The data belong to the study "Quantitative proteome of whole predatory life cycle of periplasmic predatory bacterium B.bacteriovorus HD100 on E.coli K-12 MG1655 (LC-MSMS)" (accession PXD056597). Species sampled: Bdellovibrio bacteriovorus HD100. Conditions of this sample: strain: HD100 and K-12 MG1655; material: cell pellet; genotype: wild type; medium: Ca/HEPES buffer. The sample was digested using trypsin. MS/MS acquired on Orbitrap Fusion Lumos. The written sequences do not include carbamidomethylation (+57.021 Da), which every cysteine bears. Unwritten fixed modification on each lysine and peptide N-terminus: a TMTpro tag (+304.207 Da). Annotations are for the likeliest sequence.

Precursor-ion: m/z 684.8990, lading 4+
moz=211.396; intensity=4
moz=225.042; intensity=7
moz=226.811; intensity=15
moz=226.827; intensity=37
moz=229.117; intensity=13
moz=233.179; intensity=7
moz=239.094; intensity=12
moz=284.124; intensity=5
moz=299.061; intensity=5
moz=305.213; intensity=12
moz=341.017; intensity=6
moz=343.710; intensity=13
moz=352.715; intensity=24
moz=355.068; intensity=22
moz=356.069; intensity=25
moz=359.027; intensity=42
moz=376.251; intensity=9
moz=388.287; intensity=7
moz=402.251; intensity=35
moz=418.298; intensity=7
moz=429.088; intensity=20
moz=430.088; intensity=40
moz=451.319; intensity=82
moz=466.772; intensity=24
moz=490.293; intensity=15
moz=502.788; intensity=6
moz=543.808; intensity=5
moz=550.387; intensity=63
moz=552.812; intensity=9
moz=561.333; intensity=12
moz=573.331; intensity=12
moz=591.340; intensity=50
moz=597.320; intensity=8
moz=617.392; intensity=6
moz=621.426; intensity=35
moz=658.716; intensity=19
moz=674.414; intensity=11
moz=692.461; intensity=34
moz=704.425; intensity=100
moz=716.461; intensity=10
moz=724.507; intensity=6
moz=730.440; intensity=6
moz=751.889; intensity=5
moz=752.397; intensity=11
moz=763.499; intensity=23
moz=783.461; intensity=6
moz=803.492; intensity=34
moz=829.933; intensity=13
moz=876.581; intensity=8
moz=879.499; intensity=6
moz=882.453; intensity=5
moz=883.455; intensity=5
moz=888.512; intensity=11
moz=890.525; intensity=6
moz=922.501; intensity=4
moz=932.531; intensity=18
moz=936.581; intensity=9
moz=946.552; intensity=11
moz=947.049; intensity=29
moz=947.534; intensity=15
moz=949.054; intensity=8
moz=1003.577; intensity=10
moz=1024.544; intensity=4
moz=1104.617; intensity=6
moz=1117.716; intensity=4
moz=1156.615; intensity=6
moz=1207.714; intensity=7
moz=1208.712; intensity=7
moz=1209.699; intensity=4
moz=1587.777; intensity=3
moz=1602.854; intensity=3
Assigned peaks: 451.319 y1 +K | 550.387 y2 +V | 621.426 y3 +A | 692.461 y4 +A | 763.499 y5 +A | 876.581 y6 +L | 1117.716 y9 +GLA | 376.251 b1 +A | 490.293 b3 +GG | 591.340 b4 +T | 704.425 b5 +I | 803.492 b6 +V | 932.531 b7 +E | 1003.577 b8 +A | 1104.617 b9 +T | 573.331 b4-H2O | 229.117 internal-VE | 305.213 whole tag
Leading candidate: AGGTIVEATSGNTGVGLALAAAVK - near certain
Formula: C107[13C]14H208N28[15N]4O38
Precursor mass error: -0.3 ppm
Explained intensity: 45%
From protein: Cystathionine beta-synthase (Bd3796, Q6MGX3)
Protein's organism: Bdellovibrio bacteriovorus
Observed mass: 2735.567 Da